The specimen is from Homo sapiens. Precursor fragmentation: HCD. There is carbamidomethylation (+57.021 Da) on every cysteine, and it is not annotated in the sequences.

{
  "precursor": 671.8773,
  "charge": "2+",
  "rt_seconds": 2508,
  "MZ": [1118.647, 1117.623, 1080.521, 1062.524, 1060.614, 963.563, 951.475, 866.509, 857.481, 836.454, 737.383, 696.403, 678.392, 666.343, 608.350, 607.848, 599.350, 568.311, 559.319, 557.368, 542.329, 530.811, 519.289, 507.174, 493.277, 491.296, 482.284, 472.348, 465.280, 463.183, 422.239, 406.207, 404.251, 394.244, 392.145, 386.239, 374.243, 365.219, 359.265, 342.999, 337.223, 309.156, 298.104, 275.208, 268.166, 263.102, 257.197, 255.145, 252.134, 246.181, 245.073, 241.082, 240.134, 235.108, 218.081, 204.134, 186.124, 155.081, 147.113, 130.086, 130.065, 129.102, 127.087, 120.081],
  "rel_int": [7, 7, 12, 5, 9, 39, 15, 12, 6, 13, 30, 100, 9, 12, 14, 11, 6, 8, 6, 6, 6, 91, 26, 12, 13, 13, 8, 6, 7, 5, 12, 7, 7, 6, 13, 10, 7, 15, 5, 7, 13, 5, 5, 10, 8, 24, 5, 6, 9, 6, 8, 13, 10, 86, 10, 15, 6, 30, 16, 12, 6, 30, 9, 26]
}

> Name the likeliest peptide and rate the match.
1. GAPGPPGLPGPAGLGK, probability 0.99

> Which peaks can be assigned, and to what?
129.102	y1-18
130.086	y1-17
147.113	y1
186.124	y2-18
204.134	y2
252.134	int. PGP
268.166	int. PGL
309.156	int. GPPG
365.219	int. PPGL
374.243	y4
406.207	int. PGPPG
422.239	int. PGLPG
482.284	y11^2
493.277	int. PGPAGL
519.289	int. PGPPGL
530.811	y12^2
542.329	y6
559.319	y13^2
599.350	y7
607.848	y14^2
608.350	y14^2 isotope
696.403	y8
866.509	y10
963.563	y11
1060.614	y12

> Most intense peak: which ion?
Identity of m/z 696.403: y8 - the last 8 residues (PGPAGLGK), charge 1+.